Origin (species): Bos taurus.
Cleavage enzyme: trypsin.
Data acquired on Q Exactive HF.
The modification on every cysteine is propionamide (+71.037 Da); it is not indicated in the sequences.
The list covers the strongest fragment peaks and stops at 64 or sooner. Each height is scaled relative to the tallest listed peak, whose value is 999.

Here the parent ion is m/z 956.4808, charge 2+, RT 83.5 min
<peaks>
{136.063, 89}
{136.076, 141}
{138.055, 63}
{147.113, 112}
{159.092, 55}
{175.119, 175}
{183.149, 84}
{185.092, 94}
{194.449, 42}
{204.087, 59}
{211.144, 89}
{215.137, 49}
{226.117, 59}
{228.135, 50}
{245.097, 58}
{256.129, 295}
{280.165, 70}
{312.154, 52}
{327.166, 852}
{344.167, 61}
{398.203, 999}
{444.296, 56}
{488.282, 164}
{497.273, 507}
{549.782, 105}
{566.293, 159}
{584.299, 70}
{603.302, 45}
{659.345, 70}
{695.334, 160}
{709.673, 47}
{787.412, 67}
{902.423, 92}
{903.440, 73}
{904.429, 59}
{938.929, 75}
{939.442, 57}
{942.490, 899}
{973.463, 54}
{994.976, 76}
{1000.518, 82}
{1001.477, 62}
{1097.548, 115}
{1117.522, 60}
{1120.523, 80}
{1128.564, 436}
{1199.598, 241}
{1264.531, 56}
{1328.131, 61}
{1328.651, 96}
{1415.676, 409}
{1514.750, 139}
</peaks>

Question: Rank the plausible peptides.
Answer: {"[+42.0106]-AAAAAVSEAWPELDLAER": "90%"}

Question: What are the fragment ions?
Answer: 398.203 [b(5)]; 942.490 [y(8)]; 327.166 [b(4)]; 497.273 [b(6)]; 1128.564 [y(9)]; 1415.676 [y(12)]; 256.129 [b(3)]; 1199.598 [y(10)]; 175.119 [y(1)]; 488.282 [y(4)]; 695.334 [b(8)-H2O]; 566.293 [b(7)-H2O]; 1514.750 [y(13)]; 1328.651 [y(11)]; 185.092 [b(2)]; 584.299 [b(7)]; 159.092 [Imm-W]; 228.135 [a(3)]; 603.302 [y(5)]

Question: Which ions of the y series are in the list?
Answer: y1, y4, y5, y8, y9, y10, y11, y12 and y13.

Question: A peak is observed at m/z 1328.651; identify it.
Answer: That peak, m/z 1328.651, is y(11): the last 11 residues (EAWPELDLAER), charge 1+.

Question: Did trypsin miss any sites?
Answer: None were missed.